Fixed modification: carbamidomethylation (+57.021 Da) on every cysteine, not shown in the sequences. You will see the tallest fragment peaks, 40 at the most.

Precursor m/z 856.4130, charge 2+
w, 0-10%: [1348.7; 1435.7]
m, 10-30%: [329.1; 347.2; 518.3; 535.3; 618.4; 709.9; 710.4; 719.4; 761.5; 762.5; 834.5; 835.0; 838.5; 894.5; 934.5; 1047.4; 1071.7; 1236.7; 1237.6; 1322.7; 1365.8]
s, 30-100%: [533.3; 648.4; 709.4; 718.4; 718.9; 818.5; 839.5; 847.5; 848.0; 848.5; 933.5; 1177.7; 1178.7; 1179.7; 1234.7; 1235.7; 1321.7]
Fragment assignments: 347.2 = y3 +EAK | 533.3 = y5 +SV | 648.4 = y6 +D | 761.5 = y7 +L | 818.5 = y8 +G | 933.5 = y9 +D | 1177.7 = y11 +PF | 1234.7 = y12 +G | 1321.7 = y13 +S | 1435.7 = y14 +N | 718.4 = y14 2+ | 535.3 = b5 | 894.5 = b8 +PFD | 1365.8 = b13 | 518.3 = b5-NH3 | 762.5 = b7-NH3 | 1348.7 = b13-NH3 | 847.5 = precursor-H2O 2+ | 1178.7 = y11 iso1 | 1235.7 = y12 iso1 | 1322.7 = y13 iso1
What it could be:
- LYNSGPFDGLDSVEAK - very high
Molecular formula: C76H114N18O27; Precursor mass error: +0.8 ppm; Intensity explained: 62%; Backbone bonds with an ion: 10 of 15; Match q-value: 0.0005; Protein: Leucine--tRNA ligase (leuS, A0A1E7Z045); Residues: 387-402; Stretches of unproven order: L1-Y2, P6-F7, S12-V13, E14-K16

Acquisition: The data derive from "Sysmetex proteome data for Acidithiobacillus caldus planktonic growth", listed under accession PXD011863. Sample species: Acidithiobacillus caldus. Sample details: material: planktonic cells. The protease used was trypsin. Measured on LTQ Orbitrap Elite. Fragment m/z values are accurate only to about 0.5.